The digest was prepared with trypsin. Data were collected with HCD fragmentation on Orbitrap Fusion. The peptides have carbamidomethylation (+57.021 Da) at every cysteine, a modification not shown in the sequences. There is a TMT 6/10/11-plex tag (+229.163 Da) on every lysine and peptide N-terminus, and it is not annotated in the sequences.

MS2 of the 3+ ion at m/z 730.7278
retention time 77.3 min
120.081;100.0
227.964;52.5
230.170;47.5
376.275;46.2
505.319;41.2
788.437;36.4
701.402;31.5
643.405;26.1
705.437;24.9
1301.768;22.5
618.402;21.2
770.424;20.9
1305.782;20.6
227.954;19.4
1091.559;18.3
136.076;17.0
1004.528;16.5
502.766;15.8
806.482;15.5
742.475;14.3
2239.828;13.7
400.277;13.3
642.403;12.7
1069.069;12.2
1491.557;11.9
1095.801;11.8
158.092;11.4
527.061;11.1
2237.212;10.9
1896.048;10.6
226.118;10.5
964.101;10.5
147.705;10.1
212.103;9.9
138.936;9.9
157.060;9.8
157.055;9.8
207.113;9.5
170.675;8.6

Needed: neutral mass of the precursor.
With 1.00728 as the proton mass, (m/z − 1.00728) × 3 = 2189.162 Da.

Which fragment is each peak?
ion	m/z
y1	376.275
y2	505.319
y3	618.402
y4	705.437
y5	806.482
b4	701.402
b5	788.437
b5-H2O	770.424
b7-H2O	1004.528
b8-H2O	1091.559
imm(F)	120.081
cleaved tag	230.170

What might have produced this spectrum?
QITESFSSFQTSLEK
Conf.: firm
Other candidates: none

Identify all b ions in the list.
b4 and b5.

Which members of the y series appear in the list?
y1, y2, y3, y4 and y5.

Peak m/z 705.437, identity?
m/z 705.437 is y4: the last 4 residues (SLEK), charge 1+.